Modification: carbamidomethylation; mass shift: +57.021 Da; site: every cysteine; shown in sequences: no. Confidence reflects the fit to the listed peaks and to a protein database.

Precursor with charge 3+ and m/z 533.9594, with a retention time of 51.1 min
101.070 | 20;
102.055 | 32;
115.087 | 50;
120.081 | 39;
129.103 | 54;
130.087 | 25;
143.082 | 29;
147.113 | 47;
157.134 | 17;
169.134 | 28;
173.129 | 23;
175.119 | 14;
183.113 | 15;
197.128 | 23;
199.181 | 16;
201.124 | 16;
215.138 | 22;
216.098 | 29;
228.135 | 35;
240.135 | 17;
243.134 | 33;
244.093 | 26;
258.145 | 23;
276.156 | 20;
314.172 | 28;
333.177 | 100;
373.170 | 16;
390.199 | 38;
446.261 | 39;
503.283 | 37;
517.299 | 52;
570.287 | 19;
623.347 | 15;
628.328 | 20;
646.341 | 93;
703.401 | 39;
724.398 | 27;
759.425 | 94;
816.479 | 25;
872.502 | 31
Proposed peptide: AALTNEQIIEAIGEK 99%
Mods: none
Monoisotopic mass: 1598.8516 Da
Bonds covered: 9 of 14
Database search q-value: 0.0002
Source protein: Large ribosomal subunit protein bL12 (rplL, S5ZY58)
Protein positions: 2-16
Observed mass: 1598.856 Da
Interpreted peaks:
ion	m/z
immonium Q	101.070
immonium E	102.055
a2	115.087
y1-H2O	129.103
y1-NH3	130.087
b2	143.082
y1	147.113
internal-LT-H2O	197.128
internal-LT	215.138
internal-TN	216.098
internal-IE	243.134
internal-NE	244.093
y2-H2O	258.145
y2	276.156
internal-IEA	314.172
y3	333.177
y4	446.261
y5	517.299
y6-H2O	628.328
y6	646.341
y7	759.425
y8	872.502
Another precursor seems to contribute: QKDTLPVLSIINEK, charge 3, m/z 533.31; its peaks: y3 390.199, y4 503.283, y6 703.401, y7 816.479

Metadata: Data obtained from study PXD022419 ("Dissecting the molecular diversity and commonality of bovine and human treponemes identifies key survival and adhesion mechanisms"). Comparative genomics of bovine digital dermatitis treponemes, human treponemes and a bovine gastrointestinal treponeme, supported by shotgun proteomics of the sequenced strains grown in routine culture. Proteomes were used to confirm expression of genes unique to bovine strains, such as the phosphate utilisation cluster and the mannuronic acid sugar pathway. Sample conditions: organism: Treponema pedis; material: cell pellet. The proteins were cleaved with trypsin. MS instrument: Q Exactive.